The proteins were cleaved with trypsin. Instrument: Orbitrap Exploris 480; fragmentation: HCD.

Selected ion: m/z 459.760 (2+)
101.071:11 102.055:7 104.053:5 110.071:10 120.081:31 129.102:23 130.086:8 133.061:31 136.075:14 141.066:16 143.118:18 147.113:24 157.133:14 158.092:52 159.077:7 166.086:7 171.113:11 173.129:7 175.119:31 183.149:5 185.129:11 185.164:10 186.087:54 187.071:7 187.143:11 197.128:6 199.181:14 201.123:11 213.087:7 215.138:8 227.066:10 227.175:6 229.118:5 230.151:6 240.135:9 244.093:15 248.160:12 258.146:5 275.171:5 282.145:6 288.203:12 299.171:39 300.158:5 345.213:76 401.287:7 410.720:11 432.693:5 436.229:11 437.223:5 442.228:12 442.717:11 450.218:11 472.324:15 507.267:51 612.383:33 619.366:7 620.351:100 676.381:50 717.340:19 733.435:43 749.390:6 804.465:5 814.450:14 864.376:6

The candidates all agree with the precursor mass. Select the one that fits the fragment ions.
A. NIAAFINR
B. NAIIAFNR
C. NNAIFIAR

B, sequence NAIIAFNR. b and y ions matched in the spectrum: 4 for A, 8 for B and 2 for C.

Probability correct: 0.99
Assignments:
| m/z | ion |
|---|---|
| 120.081 | F immonium |
| 158.092 | a2 |
| 175.119 | y1 |
| 186.087 | b2 |
| 282.145 | b3-NH3 |
| 299.171 | b3 |
| 436.229 | y3 |
| 507.267 | y4 |
| 620.351 | y5 |
| 733.435 | y6 |
| 804.465 | y7 |